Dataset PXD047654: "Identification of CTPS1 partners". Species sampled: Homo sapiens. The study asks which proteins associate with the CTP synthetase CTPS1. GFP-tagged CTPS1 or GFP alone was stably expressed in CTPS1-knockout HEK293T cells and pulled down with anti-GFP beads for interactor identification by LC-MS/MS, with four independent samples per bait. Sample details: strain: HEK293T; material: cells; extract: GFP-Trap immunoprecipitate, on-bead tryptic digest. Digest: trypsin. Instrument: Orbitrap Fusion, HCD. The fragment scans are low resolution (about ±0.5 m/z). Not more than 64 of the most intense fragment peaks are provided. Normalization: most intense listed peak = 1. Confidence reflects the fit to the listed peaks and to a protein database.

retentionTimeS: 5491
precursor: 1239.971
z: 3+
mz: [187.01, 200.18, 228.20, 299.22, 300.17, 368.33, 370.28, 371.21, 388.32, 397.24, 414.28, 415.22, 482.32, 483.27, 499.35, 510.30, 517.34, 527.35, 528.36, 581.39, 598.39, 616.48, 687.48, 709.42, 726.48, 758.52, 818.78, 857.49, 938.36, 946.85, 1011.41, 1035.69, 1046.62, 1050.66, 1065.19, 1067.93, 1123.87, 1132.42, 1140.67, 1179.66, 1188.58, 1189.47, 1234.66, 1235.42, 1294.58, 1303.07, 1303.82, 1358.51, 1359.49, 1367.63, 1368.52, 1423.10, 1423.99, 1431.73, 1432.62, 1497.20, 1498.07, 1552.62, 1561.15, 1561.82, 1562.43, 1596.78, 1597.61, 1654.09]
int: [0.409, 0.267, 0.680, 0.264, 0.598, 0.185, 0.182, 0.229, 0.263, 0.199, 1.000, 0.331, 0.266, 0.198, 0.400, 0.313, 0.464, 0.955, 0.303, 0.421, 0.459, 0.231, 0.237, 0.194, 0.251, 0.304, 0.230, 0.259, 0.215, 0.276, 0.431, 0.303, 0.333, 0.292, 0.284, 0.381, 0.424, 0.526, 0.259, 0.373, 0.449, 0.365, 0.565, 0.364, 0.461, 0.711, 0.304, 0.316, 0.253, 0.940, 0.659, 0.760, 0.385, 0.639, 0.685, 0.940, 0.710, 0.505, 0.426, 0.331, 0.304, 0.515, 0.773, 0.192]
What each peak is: y3 (388.32) | y4 (517.34) | y5 (616.48) | y6 (687.48) | y7 (758.52) | y9 (1050.66) | y10 (1179.66) | y14^2 (818.78) | y16^2 (946.85) | y20^2 (1188.58) | y22^2 (1303.07) | y23^2 (1367.63) | y24^2 (1431.73) | y25^2 (1497.20) | y26^2 (1561.15) | y27^2 (1596.78) | b2 (187.01) | b3 (300.17) | b4 (414.28) | b5 (527.35) | b6 (598.39) | b7 (726.48) | b8 (857.49) | y3-H2O (370.28) | y3-NH3 (371.21) | b4-NH3 (397.24) | b5-NH3 (510.30) | b6-NH3 (581.39) | b7-NH3 (709.42) | y4-H2O or a5 (499.35) | y17^2 or b26^3 (1011.41) | y18^2 or b28^3 (1067.93) | b20-H2O^2 or y29^3 (1140.67) | b4 isotope (415.22) | b5 isotope (528.36)
Best hit: DALNLAQMQEQTLQLEQQSKLKEYEAAVEQLK (prob. 0.99)
Intensity explained: 56%; Cleavages seen: 19 of 31; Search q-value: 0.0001; Protein: ATPase family AAA domain-containing protein 3A (ATAD3A, Q9NVI7); Species: Homo sapiens; Measured neutral mass: 3716.891 Da; Residues the ladder does not order: D1-A2, Q11-T12, L13-E16, S19-K22, Y24-E25, Q30-K32